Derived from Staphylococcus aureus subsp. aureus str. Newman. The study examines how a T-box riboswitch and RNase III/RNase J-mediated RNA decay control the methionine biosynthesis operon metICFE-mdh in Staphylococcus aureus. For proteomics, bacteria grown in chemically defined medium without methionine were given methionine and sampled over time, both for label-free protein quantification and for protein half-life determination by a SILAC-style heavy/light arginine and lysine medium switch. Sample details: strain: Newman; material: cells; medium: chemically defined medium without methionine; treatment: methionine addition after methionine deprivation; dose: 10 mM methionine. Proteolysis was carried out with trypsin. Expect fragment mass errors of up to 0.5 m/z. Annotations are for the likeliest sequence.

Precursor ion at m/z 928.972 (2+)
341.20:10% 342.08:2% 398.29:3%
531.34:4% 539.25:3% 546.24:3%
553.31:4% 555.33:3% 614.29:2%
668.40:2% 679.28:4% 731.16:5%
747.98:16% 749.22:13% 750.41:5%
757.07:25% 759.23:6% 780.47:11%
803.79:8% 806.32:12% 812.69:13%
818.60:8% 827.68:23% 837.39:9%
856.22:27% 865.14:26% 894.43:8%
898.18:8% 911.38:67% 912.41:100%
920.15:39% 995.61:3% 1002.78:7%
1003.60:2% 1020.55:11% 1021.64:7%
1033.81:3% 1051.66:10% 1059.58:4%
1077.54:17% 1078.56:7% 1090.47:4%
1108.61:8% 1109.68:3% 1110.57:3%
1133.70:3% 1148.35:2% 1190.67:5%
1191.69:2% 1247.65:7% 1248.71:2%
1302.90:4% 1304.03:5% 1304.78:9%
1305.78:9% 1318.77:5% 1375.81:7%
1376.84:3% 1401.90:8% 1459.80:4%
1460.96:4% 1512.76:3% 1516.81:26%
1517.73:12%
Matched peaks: 341.20 y3 +HGK, 555.33 y5 +VD, 806.32 y7 +GH[Carbamidomethyl], 1020.55 y9 +TI, 1077.54 y10 +G, 539.25 y10^2, 1190.67 y11 +I, 1304.78 y12 +N, 1375.81 y13 +A, 1512.76 y14 +H, 757.07 y14^2, 553.31 b5, 780.47 b7 +NI, 837.39 b8 +G, 1051.66 b10 +TI, 1108.61 b11 +G, 1401.90 b13 +H[Carbamidomethyl]V, 1516.81 b14 +D, 827.68 b15^2 +H, 856.22 b16^2 +G, 1059.58 y10-H2O, 747.98 y14-H2O^2, 812.69 y15-H2O^2, 1090.47 b11-H2O, 818.60 b15-H2O^2, 920.15 p-H2O^2, 1021.64 y9 isotope, 1078.56 y10 isotope, 1109.68 b11 isotope, 1191.69 y11 isotope, 1376.84 y13 isotope, 1517.73 b14 isotope
Match: SKEHANIGTIGH[Carbamidomethyl]VDHGK [0.75]; alternatively anything else [0.25]
Measured neutral mass: 1855.929 Da